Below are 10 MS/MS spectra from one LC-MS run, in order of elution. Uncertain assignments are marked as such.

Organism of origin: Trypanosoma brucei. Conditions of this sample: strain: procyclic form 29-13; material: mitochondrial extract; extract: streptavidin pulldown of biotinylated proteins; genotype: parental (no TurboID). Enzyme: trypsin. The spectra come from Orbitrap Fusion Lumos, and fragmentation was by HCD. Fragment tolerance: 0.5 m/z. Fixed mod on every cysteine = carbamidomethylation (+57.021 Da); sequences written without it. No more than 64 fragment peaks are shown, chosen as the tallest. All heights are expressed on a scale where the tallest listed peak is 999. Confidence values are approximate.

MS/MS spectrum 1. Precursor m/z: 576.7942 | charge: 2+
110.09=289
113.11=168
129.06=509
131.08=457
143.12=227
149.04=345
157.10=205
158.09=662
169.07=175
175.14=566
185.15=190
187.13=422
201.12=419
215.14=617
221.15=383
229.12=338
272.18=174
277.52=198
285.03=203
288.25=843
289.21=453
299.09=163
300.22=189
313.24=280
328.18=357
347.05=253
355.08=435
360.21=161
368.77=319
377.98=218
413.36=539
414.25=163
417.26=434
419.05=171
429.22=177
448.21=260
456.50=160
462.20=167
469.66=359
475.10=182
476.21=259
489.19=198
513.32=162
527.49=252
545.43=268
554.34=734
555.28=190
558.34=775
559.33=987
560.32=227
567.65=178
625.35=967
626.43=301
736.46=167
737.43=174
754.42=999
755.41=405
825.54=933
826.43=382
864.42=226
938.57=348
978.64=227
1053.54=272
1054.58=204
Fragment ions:
y6 754.42
y5 625.35
y7 825.54
y4 554.34
b2 215.14
y1 175.14
y7(2+) 413.36
y2 289.21
y3 417.26
a2 187.13
y6 iso1 755.41
y7 iso1 826.43
b3 328.18
y8 938.57
b7(2+) or y6-18(2+) 368.77
y5 iso1 626.43
imm(H) 110.09
y5(2+) 313.24
y9 1053.54
y9(2+) 527.49
b9 978.64
b8 864.42
y6(2+) 377.98
y1-18 157.10
y9 iso1 1054.58
y4 iso1 555.28
a3 300.22
p-18(2+) 567.65
y2-17 272.18
b7 736.46
Assignment: VDLAEAHQNR
Confidence: 99%
Other contenders: none
Matched intensity: 52%; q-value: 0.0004; Protein's organism: Trypanosoma brucei; Order taken from the database: none

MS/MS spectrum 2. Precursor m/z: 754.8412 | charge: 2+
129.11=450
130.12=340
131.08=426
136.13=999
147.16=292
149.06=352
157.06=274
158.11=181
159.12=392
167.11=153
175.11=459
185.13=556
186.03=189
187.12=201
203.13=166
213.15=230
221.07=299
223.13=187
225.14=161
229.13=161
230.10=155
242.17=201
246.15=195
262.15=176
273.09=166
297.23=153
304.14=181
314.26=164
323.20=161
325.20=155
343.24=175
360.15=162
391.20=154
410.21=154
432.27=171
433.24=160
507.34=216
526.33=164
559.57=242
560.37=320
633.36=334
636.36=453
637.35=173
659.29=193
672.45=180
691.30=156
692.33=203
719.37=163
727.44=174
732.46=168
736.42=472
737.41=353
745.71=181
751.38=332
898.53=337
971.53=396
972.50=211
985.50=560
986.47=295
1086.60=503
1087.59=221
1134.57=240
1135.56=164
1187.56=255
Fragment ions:
y8 985.50
y9 1086.60
y1 175.11
y5 636.36
y7 898.53
y6 751.38
b2 221.07
y8 iso1 986.47
y1-18 157.06
y10 1187.56
y9 iso1 1087.59
y4 507.34
y2 246.15
b3-18 304.14
y3-17 343.24
y5 iso1 637.35
b2-18 203.13
y3 360.15
y2-17 229.13
Assignment: YGTTTSFDEFNAR
Confidence: 99%
Other contenders: none
Matched intensity: 32%; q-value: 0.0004; Protein's organism: Trypanosoma brucei; Order taken from the database: Y1-G2

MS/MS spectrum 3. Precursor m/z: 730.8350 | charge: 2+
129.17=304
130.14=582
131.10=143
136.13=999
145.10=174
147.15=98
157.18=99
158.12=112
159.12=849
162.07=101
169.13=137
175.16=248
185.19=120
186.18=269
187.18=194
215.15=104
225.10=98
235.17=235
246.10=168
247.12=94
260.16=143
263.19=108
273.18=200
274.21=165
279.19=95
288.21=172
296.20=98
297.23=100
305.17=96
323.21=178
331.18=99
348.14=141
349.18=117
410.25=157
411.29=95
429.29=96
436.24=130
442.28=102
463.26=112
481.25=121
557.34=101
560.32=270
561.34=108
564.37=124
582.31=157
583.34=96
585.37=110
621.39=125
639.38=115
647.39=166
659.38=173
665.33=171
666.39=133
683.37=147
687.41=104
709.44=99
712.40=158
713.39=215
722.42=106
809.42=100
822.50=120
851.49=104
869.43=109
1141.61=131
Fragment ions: nothing assigned
Assignment: no peptide assigned

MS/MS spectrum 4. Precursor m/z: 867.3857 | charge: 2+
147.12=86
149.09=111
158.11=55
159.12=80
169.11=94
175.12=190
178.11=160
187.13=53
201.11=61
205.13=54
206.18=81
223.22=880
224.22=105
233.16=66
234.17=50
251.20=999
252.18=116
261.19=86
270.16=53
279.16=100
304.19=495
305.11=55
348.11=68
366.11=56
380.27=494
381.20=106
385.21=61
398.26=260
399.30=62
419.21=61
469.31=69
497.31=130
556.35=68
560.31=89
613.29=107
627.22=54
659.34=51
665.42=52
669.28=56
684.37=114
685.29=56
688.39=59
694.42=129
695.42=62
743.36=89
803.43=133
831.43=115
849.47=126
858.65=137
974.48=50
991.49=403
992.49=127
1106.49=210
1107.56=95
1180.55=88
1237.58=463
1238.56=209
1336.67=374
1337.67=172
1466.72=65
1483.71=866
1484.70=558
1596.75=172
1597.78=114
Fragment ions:
b2 251.20
a2 223.22
y12 1483.71
y12 iso1 1484.70
y2 304.19
b3-18 380.27
y10 1237.58
y8 991.49
y11 1336.67
b3 398.26
y9 1106.49
y10 iso1 1238.56
y1 175.12
y11 iso1 1337.67
y13 1596.75
p-18(2+) 858.65
b4 497.31
y8 iso1 992.49
y7 831.43
y13 iso1 1597.78
y6 684.37
y5 613.29
b3-18 iso1 381.20
y9 iso1 1107.56
b6 743.36
a4 469.31
y4 556.35
b2-18 233.16
y12-17 1466.72
b3 iso1 399.30
y3 419.21
y6 iso1 685.29
y1-17 158.11
y8-17 974.48
Assignment: HLFVMDCFAGHDER
Confidence: 99%
Other contenders: none
Matched intensity: 78%; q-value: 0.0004; Protein's organism: Trypanosoma brucei; Order taken from the database: none

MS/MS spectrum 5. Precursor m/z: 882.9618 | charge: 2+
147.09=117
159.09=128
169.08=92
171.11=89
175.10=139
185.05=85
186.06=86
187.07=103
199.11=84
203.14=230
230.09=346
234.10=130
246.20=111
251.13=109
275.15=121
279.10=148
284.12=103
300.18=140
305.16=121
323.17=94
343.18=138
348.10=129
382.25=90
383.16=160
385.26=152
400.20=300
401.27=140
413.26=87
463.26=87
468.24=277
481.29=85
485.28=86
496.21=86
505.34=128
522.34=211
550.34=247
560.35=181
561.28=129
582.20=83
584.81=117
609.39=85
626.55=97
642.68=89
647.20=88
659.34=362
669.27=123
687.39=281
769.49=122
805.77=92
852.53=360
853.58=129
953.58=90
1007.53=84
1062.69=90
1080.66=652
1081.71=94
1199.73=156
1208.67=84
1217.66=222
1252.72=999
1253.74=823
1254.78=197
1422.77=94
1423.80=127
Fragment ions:
y12 1252.72
y12 iso1 1253.74
y8 852.53
b2 230.09
b4 400.20
y4 468.24
y5-17 522.34
b4-17 383.16
y1 175.10
b3 343.18
y8 iso1 853.58
y14 1422.77
b4-18 382.25
y9 953.58
a5 485.28
b5-17 496.21
y6-17 609.39
b12-18 1208.67
Assignment: DNIGLPTTTPESAPVPR
Confidence: 98%
Other contenders: none
Matched intensity: 41%; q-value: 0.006; Protein's organism: Trypanosoma brucei; Order taken from the database: D1-N2, P6-T8, P10-A13, P14-P16

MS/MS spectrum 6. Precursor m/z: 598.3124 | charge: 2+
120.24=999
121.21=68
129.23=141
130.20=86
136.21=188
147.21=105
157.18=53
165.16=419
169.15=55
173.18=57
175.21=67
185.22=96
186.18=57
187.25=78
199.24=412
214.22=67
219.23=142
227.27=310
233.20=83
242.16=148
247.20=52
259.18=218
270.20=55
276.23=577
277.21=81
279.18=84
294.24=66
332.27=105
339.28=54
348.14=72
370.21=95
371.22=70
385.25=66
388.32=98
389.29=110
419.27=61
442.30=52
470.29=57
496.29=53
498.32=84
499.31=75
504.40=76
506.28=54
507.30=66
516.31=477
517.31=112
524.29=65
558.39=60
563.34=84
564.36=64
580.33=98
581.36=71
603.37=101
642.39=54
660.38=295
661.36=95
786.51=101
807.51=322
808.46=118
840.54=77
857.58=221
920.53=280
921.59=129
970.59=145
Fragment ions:
y2 or b2 276.23
y6 807.51
y5 660.38
y7 or b7 920.53
b2-17 or y2-17 259.18
y1-18 129.23
y6 iso1 808.46
b3 389.29
y1 147.21
y5 iso1 661.36
y5-18 642.39
Assignment: KM[Oxidation]LM[Oxidation]ERVEK
Confidence: 55%
Other contenders: none

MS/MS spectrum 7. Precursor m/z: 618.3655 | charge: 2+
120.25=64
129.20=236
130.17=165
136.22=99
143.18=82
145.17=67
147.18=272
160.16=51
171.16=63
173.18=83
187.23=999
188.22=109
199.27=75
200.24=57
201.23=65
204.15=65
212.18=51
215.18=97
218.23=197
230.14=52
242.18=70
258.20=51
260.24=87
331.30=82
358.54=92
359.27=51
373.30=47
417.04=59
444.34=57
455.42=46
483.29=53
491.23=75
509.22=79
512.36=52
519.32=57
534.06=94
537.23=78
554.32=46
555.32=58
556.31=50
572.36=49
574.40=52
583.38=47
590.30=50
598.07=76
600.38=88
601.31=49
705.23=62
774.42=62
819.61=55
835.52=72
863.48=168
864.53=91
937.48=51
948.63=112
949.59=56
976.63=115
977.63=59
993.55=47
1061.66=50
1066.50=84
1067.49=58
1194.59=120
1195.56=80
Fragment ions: nothing assigned
Assignment: no peptide assigned

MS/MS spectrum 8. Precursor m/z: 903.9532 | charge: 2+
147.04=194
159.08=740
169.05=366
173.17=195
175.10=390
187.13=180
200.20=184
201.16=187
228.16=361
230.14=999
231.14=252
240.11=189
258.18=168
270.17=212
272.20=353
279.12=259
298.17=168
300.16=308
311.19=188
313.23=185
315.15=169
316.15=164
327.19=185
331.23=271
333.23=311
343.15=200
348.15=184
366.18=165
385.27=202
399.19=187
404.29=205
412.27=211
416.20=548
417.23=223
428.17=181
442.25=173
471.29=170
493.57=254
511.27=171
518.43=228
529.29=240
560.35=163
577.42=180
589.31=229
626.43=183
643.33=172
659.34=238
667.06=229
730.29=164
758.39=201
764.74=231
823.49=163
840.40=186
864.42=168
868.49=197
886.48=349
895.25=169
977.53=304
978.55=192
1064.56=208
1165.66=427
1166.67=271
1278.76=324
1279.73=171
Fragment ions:
y1 175.10
y4-17 529.29
y9(2+) 518.43
b2 270.17
b3 399.19
b5-17 626.43
b5 643.33
p-18(2+) 895.25
Assignment: IRELMETTDTAEEIR
Confidence: 35%
Other contenders: none

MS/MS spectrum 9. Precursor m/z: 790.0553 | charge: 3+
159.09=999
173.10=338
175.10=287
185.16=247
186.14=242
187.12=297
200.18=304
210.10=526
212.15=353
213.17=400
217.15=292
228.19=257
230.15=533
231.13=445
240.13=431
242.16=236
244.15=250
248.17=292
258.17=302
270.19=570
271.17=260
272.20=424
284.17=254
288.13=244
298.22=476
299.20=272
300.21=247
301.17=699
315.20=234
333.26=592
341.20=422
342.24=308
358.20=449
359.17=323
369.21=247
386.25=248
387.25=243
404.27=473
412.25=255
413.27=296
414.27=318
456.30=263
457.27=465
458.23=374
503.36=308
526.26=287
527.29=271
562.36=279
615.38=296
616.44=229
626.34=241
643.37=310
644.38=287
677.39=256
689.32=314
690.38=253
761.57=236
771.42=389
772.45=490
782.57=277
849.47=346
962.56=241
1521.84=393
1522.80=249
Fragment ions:
b3 301.17
y3 404.27
b5 457.27
y14 1521.84
y8 849.47
b2 173.10
y5 562.36
y6 677.39
b3-17 284.17
y14 iso1 1522.80
y3-18 386.25
y9 962.56
y14(2+) 761.57
Assignment: TAQVGQDFPDLSFLGDDTGTRK
Confidence: 90%
Other contenders: none
Matched intensity: 20%; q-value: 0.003; Protein's organism: Trypanosoma brucei; Order taken from the database: T1-A2, V4-G5, Q6-F8, P9-F13, G15-D16, T18-G19, T20-K22

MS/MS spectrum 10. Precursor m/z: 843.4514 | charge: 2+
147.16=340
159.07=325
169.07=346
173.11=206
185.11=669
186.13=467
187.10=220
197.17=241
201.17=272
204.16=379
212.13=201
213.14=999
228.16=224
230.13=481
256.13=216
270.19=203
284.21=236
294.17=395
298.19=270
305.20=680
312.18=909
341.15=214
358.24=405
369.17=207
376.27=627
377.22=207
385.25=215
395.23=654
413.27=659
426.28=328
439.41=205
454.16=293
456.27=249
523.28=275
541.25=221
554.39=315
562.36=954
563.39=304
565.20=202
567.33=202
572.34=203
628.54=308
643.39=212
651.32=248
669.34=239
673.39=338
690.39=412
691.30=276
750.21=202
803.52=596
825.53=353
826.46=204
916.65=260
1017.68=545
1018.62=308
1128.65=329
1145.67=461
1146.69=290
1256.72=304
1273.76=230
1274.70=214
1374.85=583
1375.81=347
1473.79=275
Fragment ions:
b2 213.14
y5 562.36
b3 312.18
y3 305.20
a2 185.11
b4 413.27
b4-18 395.23
y4 376.27
y7 803.52
y12 1374.85
y9 1017.68
y10 1145.67
y6 690.39
b3-18 294.17
y2 204.16
y12 iso1 1375.81
y1 147.16
y6-17 673.39
imm(W) 159.07
y9 iso1 1018.62
y5 iso1 563.39
y10 iso1 1146.69
b5-18 523.28
y13 1473.79
y8 916.65
b6-18 651.32
b6 669.34
a3 284.21
y11 1273.76
b5 541.25
a4 385.25
y11 iso1 1274.70
y4 iso1 377.22
Assignment: DPVTQQTLLQWATGK
Confidence: 99%
Other contenders: none
Matched intensity: 63%; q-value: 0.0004; Protein's organism: Trypanosoma brucei; Order taken from the database: D1-P2